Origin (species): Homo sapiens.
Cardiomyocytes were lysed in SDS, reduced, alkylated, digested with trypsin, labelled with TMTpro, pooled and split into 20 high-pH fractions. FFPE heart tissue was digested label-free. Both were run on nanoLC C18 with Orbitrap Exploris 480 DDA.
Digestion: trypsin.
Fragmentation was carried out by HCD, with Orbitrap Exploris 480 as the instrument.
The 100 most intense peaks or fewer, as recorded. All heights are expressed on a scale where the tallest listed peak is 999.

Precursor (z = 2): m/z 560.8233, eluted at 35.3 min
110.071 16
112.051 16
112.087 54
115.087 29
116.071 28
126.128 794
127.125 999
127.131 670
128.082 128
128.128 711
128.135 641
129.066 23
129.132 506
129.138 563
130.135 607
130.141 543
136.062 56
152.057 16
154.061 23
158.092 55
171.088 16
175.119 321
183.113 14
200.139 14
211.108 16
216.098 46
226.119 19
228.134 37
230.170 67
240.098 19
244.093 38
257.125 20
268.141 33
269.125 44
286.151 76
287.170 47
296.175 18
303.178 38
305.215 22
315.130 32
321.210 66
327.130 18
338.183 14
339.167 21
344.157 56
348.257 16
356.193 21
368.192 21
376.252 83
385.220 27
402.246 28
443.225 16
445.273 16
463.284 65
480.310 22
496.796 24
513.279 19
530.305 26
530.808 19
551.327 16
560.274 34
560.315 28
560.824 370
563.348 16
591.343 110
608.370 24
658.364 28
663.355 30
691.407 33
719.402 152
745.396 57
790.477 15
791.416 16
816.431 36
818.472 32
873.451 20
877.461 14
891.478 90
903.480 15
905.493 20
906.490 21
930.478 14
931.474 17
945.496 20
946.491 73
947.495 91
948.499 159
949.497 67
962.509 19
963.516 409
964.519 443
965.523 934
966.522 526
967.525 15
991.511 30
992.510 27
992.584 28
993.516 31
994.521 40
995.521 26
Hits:
* [TMTpro]-ASQQVQR - 0.99
Matched intensity: 64%
Cleavages seen: 6 of 6
Organism: Homo sapiens
Observed mass: 1119.632 Da
Residues whose order the peaks leave open: none
Marked peaks:
- immonium R-NH3, 112.087
- reporter, 126.128
- reporter, 127.125
- reporter, 127.131
- reporter, 128.128
- reporter, 128.135
- reporter, 129.132
- reporter, 129.138
- reporter, 130.135
- reporter, 130.141
- y(1)-NH3, 158.092
- y(1), 175.119
- y(2)-NH3, 286.151
- y(2), 303.178
- cleaved tag, 305.215
- internal SQQ, 344.157
- a(1), 348.257
- internal QQV, 356.193
- b(1), 376.252
- y(3)-NH3, 385.220
- y(3), 402.246
- internal SQQV, 443.225
- b(2)-H2O, 445.273
- b(2), 463.284
- y(4)-NH3, 513.279
- y(4), 530.305
- p++, 560.824
- a(3), 563.348
- b(3), 591.343
- y(5), 658.364
- a(4), 691.407
- b(4), 719.402
- y(6), 745.396
- a(5), 790.477
- b(5), 818.472